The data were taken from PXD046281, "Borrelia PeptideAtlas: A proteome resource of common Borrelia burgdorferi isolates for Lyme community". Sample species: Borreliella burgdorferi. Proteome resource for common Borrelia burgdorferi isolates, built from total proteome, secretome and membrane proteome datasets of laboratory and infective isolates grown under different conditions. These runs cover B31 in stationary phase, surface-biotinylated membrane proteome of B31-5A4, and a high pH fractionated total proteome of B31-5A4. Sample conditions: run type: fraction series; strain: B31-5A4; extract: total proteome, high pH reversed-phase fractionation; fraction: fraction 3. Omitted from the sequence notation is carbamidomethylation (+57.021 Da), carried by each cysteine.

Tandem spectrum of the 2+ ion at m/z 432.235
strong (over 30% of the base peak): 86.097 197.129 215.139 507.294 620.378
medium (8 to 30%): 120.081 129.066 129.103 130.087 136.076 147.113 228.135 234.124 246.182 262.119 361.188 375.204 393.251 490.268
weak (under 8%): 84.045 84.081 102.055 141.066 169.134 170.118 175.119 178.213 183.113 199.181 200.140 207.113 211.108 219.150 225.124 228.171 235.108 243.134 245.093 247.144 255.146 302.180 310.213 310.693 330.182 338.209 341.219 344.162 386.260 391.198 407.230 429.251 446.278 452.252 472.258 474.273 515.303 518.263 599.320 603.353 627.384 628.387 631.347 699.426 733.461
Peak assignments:
  147.113 y(1)+
  246.182 y(2)+
  393.251 y(3)+
  507.294 y(4)+
  620.378 y(5)+
  310.693 y(5)++
  129.103 y(1)-H2O+
  130.087 y(1)-NH3+
  228.171 y(2)-H2O+
  490.268 y(4)-NH3+
  603.353 y(5)-NH3+
  302.180 y(5)-NH3++
  200.140 internal-IN-CO
  219.150 internal-FV-CO
  228.135 internal-IN
  234.124 internal-NF-CO
  247.144 internal-FV
  262.119 internal-NF
  361.188 internal-NFV
  375.204 internal-INF
  474.273 internal-INFV
  84.045 Imm-Q-NH3
  84.081 Imm-K-NH3
  86.097 Imm-L/I
  120.081 Imm-F
Proposed sequence: N(+0.98)QINFVK [90%] or NQ(+0.98)INFVK [10%]
Positional isomers that this scan does not fully resolve.
Theoretical neutral mass: 862.4549 Da | Backbone bonds with an ion: 5 of 6